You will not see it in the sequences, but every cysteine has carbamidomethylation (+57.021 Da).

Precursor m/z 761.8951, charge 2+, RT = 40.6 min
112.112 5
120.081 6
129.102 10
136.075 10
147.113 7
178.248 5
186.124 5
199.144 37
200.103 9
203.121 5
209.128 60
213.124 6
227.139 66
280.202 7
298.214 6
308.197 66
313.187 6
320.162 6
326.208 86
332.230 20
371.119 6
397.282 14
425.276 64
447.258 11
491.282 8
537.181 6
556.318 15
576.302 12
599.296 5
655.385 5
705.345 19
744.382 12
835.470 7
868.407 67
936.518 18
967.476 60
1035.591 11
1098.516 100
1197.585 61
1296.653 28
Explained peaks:
- y1 +K, 147.113
- y3 +GK, 332.230
- y4 +D, 447.258
- y5 +E, 576.302
- y6 +E, 705.345
- y7 +Y, 868.407
- y8 +V, 967.476
- y9 +M, 1098.516
- y10 +V, 1197.585
- y10++, 599.296
- y11 +V, 1296.653
- b2 +(+26.02)-LS, 227.139
- b3 +V, 326.208
- b4 +V, 425.276
- b5 +M, 556.318
- b6 +V, 655.385
- y1-H2O, 129.102
- b2-H2O, 209.128
- b3-H2O, 308.197
- a1, 112.112
- a2, 199.144
- a3, 298.214
- a4, 397.282
- GK internal, 186.124
- YEED internal, 537.181
- immonium Y, 136.075
Peptide: (+26.02)-LSVVMVYEEDGKK
Assignment confidence: 0.90
Modified residues: an acetaldehyde adduct on the N-terminus
Calculated monoisotopic mass: 1521.7749 Da
Intensity explained: 88%
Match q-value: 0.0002
Measured neutral mass: 1521.776 Da

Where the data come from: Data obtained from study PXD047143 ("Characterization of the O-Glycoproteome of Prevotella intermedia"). Species: Prevotella intermedia ATCC 25611 = DSM 20706. Sample conditions: strain: ATCC 25611. Protease for the digest: trypsin. Mass spectrometer used: Orbitrap Fusion Lumos.